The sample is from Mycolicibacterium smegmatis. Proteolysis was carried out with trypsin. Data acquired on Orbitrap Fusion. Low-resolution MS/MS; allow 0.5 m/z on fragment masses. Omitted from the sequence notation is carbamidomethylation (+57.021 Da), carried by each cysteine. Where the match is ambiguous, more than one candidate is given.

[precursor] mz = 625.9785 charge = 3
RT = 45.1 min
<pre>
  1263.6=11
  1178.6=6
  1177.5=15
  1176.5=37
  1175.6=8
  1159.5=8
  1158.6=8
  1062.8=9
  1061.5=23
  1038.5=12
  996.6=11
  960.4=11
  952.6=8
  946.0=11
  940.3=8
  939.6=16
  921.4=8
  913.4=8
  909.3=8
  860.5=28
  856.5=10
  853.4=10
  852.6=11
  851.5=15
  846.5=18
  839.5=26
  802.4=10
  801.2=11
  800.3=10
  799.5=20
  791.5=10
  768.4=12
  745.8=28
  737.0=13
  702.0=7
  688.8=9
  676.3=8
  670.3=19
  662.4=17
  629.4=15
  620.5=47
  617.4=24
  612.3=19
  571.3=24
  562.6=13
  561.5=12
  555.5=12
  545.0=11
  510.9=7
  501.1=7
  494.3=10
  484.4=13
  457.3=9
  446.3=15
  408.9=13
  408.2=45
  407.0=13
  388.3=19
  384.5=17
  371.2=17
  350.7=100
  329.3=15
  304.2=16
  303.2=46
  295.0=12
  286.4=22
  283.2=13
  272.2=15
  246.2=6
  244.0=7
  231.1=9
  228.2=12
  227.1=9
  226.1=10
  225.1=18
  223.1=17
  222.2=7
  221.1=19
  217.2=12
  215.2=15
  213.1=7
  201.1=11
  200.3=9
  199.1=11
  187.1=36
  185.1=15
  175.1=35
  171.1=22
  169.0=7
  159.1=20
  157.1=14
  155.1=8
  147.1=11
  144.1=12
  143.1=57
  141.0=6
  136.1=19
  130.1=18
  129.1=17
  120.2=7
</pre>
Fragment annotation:
- 175.1: y1 +R
- 388.3: y3 +GR
- 629.4: y6 +GAI
- 350.7: y7++ +A
- 408.2: y8++ +D
- 860.5: y15++
- 136.1: b2++ +RN
- 457.3: b3 +W
- 571.3: b4 +N
- 286.4: b4++
- 670.3: b5 +V
- 1061.5: b8 +EFD
- 1176.5: b9 +D
- 688.8: b12++ +AGA
- 157.1: y1-H2O
- 484.4: y4-NH3
- 1158.6: b9-H2O
- 1159.5: b9-NH3
- 129.1: a1
- 851.5: b15++ or y15-H2O++
- 120.2: imm F
- 159.1: imm W
- 1177.5: b9 isotope
Leading candidate: RNWNVEFDDAGAIGRR
Estimated probability: 99%
Close rivals: none found
Elemental formula: C80H122N28O25 | Error: +0.0 ppm | Intensity explained: 33% | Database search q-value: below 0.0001 | Protein match: Glycine--tRNA ligase (glyS, A0R0R9) | Residues: 392-407 | Precursor neutral mass: 1874.914 Da